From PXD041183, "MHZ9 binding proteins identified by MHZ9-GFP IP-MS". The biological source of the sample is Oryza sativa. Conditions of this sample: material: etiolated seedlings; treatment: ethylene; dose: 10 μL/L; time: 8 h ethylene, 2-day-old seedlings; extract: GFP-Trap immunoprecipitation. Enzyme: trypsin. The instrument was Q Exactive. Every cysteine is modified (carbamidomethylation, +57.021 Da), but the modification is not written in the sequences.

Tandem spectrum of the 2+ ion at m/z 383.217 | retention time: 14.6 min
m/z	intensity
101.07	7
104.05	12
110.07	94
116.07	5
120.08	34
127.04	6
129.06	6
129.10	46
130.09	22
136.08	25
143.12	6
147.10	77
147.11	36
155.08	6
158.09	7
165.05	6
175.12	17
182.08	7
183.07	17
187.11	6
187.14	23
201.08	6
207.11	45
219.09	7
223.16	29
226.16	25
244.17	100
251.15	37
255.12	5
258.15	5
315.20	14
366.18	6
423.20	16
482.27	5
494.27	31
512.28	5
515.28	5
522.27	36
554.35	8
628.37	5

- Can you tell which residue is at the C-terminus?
  That is lysine (K).

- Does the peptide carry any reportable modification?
  Modifications to report: none.

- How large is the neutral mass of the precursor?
  In daltons, 764.419, from (m/z − 1.00728) × 2.

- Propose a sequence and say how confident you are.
  HLDGVPK, secure

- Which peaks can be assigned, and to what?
  imm. H (110.07), y1-H2O (129.10), y1-NH3 (130.09), y1 (147.11), a2 (223.16), y2-H2O (226.16), y2 (244.17), b2 (251.15), b3 (366.18), b4 (423.20), a5 (494.27), y5 (515.28), b5 (522.27), y6 (628.37)

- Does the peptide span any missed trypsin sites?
  No site was missed.

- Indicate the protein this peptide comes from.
  GTP diphosphokinase CRSH2, chloroplastic (CRSH2, Q6ATB2), residues 189 to 195 (other genes whose proteins hold it: 1).

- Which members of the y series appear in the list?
  y1, y2, y5 and y6.